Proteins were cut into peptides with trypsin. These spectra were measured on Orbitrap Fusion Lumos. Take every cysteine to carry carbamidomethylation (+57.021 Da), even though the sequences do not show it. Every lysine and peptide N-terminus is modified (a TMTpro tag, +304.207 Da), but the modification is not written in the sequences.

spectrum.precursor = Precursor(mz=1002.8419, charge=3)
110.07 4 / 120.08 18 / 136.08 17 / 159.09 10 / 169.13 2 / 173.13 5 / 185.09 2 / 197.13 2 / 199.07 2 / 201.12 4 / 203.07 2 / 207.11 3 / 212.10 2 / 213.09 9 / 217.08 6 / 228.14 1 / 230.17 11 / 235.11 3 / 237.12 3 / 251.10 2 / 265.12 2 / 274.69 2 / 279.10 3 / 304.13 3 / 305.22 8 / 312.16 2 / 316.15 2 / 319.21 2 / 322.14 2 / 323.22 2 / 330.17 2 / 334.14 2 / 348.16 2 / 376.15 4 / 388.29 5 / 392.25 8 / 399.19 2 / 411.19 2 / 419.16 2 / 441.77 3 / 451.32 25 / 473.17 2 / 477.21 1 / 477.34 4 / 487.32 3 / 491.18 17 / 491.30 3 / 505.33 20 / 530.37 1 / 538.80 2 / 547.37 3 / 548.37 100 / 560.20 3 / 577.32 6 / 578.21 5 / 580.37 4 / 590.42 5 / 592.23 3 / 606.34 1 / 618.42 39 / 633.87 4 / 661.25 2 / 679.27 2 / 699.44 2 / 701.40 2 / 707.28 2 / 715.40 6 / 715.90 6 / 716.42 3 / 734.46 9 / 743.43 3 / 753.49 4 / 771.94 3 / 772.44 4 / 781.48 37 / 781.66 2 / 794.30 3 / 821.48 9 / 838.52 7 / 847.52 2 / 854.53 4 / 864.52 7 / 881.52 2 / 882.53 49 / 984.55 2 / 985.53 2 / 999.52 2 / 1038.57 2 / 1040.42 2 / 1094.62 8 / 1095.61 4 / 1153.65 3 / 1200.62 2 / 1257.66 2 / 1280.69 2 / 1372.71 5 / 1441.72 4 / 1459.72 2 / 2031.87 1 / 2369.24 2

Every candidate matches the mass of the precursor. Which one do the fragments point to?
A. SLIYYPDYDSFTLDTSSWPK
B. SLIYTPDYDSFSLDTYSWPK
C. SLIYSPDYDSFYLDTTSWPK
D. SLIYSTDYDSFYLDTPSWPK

SLIYTPDYDSFSLDTYSWPK, candidate B.

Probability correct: 0.90
Fragment assignments: {"imm. F": 120.08, "imm. Y": 136.08, "imm. W": 159.09, "internal SL-CO": 173.13, "internal PD-CO": 185.09, "internal DT-H2O": 199.07, "internal SL": 201.12, "internal DS": 203.07, "internal SF-CO": 207.11, "internal PD": 213.09, "internal DT": 217.08, "internal SF": 235.11, "internal YT-CO": 237.12, "internal YS": 251.10, "internal YT": 265.12, "y2++": 274.69, "internal DY": 279.10, "internal SFS-H2O": 304.13, "cleaved tag": 305.22, "internal SLD": 316.15, "internal SFS": 322.14, "internal PDY": 376.15, "b1": 392.25, "y1": 451.32, "a2": 477.34, "b2-H2O": 487.32, "internal PDYD": 491.18, "b2": 505.33, "y2-H2O": 530.37, "y2": 548.37, "internal PDYDS": 578.21, "a3": 590.42, "b3": 618.42, "y3": 734.46, "a4": 753.49, "b4": 781.48, "y4": 821.48, "a5": 854.53, "b5-H2O": 864.52, "b5": 882.53, "y5": 984.55, "b7": 1094.62, "y7": 1200.62, "b8": 1257.66, "b9": 1372.71, "b10-H2O": 1441.72, "b10": 1459.72}